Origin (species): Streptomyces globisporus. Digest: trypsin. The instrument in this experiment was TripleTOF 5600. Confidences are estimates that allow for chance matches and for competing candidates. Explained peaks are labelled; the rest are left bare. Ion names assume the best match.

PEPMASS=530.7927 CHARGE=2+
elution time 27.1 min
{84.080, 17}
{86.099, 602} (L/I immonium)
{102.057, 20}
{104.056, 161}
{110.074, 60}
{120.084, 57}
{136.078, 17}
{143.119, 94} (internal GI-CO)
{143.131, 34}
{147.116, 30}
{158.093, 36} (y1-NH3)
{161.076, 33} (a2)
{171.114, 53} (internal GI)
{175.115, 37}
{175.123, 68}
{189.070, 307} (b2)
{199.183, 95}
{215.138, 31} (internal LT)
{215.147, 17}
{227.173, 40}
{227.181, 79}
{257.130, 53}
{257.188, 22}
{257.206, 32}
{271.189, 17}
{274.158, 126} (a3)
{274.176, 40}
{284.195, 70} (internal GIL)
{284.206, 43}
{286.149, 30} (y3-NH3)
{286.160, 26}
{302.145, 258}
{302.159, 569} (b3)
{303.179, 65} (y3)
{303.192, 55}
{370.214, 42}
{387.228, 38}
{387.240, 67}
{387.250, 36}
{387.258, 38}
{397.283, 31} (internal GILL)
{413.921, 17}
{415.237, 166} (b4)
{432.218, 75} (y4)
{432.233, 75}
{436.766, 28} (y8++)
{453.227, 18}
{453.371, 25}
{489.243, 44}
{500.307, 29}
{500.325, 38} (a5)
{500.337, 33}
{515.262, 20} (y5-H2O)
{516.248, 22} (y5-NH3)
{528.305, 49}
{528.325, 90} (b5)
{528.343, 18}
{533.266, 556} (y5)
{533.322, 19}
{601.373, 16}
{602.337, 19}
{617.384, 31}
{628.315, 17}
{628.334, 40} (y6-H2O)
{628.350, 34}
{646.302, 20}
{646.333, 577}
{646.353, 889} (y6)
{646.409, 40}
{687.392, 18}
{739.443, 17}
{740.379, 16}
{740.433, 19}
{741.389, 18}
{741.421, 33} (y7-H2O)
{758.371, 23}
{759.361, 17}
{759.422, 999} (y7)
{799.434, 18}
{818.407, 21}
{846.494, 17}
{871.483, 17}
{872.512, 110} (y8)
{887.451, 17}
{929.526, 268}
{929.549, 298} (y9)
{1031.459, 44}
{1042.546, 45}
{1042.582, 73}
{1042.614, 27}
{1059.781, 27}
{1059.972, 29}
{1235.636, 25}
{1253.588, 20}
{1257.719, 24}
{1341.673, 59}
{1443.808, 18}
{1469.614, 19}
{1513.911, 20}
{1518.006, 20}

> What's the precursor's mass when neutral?
1059.571 Da. Working: subtract the proton mass 1.00728 from the m/z, then multiply by 2.

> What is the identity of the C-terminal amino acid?
That is arginine (R).

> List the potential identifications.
{"MGILLTEGAR": "99%"}

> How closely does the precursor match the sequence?
Theoretical m/z 530.7946; mass error -3.6 ppm.

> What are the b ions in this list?
b2, b3, b4 and b5.

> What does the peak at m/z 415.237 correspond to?
m/z 415.237 is due to b4, that is, the first 4 residues (MGIL), charge 1+.